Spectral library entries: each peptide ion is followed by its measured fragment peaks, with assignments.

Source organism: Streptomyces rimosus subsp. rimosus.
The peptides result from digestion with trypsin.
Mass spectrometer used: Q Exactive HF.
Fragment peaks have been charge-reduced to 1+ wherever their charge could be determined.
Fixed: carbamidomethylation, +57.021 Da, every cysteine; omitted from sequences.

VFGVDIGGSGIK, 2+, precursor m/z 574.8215
1767.073(4.0%)
1148.695(66.0%)
1049.568(2.8%) "y11"
1036.578(2.8%)
923.487(21.7%)
902.499(23.9%) "y10"
836.456(4.5%)
834.504(4.0%)
754.463(3.2%)
746.409(14.0%) "y8"
711.370(3.4%)
673.391(4.7%)
631.382(9.9%) "y7"
582.313(6.5%)
560.308(6.2%)
545.348(4.1%)
518.297(8.7%) "y6"
511.281(3.7%)
479.216(5.3%)
445.276(15.5%)
340.207(2.8%)
332.194(12.1%)
304.166(11.4%) "b3"
297.156(6.1%)
263.141(4.0%)
251.103(3.5%)
247.145(8.2%) "b2"
244.130(3.0%)
244.093(3.0%)
229.118(3.4%)
227.176(9.5%)
223.108(3.7%)
219.150(26.2%) "a2"
218.150(6.0%)
216.097(2.7%)
213.160(3.8%)
213.087(2.9%)
205.098(2.9%)
201.124(7.6%)
199.181(28.9%)
191.087(3.3%)
187.108(2.8%)
185.092(2.9%)
175.119(16.8%)
173.129(16.3%)
170.061(12.7%)
169.098(4.7%)
159.092(11.8%)
157.134(3.8%)
157.098(3.1%)
147.113(9.0%) "y1"
141.103(3.5%)
136.076(10.3%)
132.081(4.6%)
130.087(3.7%) "y1-NH3"
129.103(13.1%) "y1-H2O"
120.081(38.6%) "immonium F"
110.072(33.4%)
102.056(6.5%)
101.072(5.1%)
88.040(3.2%) "immonium D"
86.097(100.0%) "immonium L/I"
84.082(6.2%) "immonium K-NH3"
84.045(5.5%)
Probability correct: 99%

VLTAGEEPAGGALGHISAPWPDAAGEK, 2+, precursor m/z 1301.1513
2602.295(36.3%)
2583.268(10.3%)
2389.158(16.4%) "y25"
2218.083(4.4%)
2217.052(10.7%) "y23"
2127.048(7.5%) "b22"
2030.997(13.6%) "y21"
2012.991(5.6%) "y21-H2O"
1916.972(4.3%)
1914.981(19.9%) "b20"
1901.955(100.0%) "y20"
1886.984(4.0%) "a20"
1883.937(5.9%) "y20-H2O"
1804.888(4.7%) "y19"
1746.889(7.4%)
1734.866(9.7%) "y18 13C"
1733.876(7.3%) "y18"
1676.830(6.1%) "y17"
1633.821(4.1%)
1631.844(24.5%) "b18"
1619.819(5.2%) "y16"
1613.835(7.0%) "b18-H2O"
1604.802(5.2%)
1560.804(10.7%) "b17"
1549.781(4.1%)
1548.797(4.8%) "y15"
1542.786(5.2%) "b17-H2O"
1473.765(14.8%) "b16"
1435.703(22.9%) "y14"
1427.708(5.8%)
1378.669(13.2%) "y13"
1360.687(19.3%) "b15"
1343.683(5.6%)
1332.697(5.4%) "a15"
1292.157(4.9%) "p-H2O++"
1283.664(11.7%)
1241.622(20.4%) "y12"
1215.631(7.3%)
1144.555(5.7%) "y24++"
1128.535(35.4%) "y11"
1109.044(4.2%) "y23++"
1041.500(15.8%) "y10"
970.466(71.0%) "y9"
952.478(8.6%)
932.493(12.3%)
873.413(5.5%) "y8"
774.425(5.6%)
700.354(10.4%) "b7"
687.332(73.6%) "y7"
682.344(5.8%) "b7-H2O"
661.345(6.2%)
590.278(4.5%) "y6"
571.312(6.5%) "b6"
553.295(4.3%) "b6-H2O"
541.226(5.8%) "internal PDAAGE"
475.253(28.9%) "y5"
404.217(11.1%) "y4"
367.234(4.1%) "b4-H2O"
359.157(4.1%) "internal TAGE"
333.178(14.6%) "y3"
314.209(5.4%) "b3"
296.196(4.4%) "b3-H2O"
213.160(7.4%) "b2"
185.166(3.8%) "a2"
Probability correct: 99%

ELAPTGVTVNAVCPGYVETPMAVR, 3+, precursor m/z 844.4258
1478.720(2.4%) "y13"
1407.706(3.2%)
1379.647(34.0%) "y12"
1306.671(2.9%)
1300.732(2.5%)
1222.609(2.7%)
1219.617(100.0%) "y11"
1202.595(2.9%) "y11-NH3"
1201.614(3.7%) "y23++"
1134.611(3.0%) "b12-H2O"
1122.564(20.2%) "y10"
1101.616(25.3%)
1100.626(8.6%)
1065.543(13.6%) "y9"
1053.557(9.6%) "b11"
1035.552(3.1%) "b11-H2O"
930.475(8.1%)
902.477(38.2%) "y8"
892.490(2.5%)
868.478(2.6%) "b9"
839.497(8.5%)
826.421(3.6%)
803.409(46.3%) "y7"
785.399(3.9%) "y7-H2O"
769.412(2.9%) "b8"
759.345(8.4%)
751.399(3.2%) "b8-H2O"
740.396(13.0%)
733.391(2.6%)
722.386(3.6%)
674.367(21.4%) "y6"
668.361(13.6%) "b7"
650.351(4.1%) "b7-H2O"
640.364(3.7%) "a7"
630.340(3.0%)
585.287(2.5%)
573.319(20.1%) "y5"
569.294(3.9%) "b6"
556.295(4.8%) "y5-NH3"
555.317(2.6%) "internal PTGVTV"
551.287(2.4%) "b6-H2O"
546.254(2.9%) "internal PGYVE"
537.306(4.9%)
456.256(2.5%)
450.182(4.2%)
438.238(6.1%)
417.213(2.6%) "internal PGYV"
389.218(4.1%)
386.204(3.3%) "internal TVNA"
355.198(6.7%) "internal PTGV"
327.203(4.8%)
318.146(12.3%) "internal PGY"
315.167(3.5%) "internal TVN"
315.112(7.6%) "internal CPG"
314.173(2.9%) "b3"
296.160(2.6%) "b3-H2O"
290.150(6.7%)
285.157(3.2%) "internal VNA"
274.103(3.2%)
243.134(8.1%) "b2"
235.143(2.4%)
215.139(6.9%) "a2"
197.129(3.4%)
175.119(10.2%) "y1"
Probability correct: 99%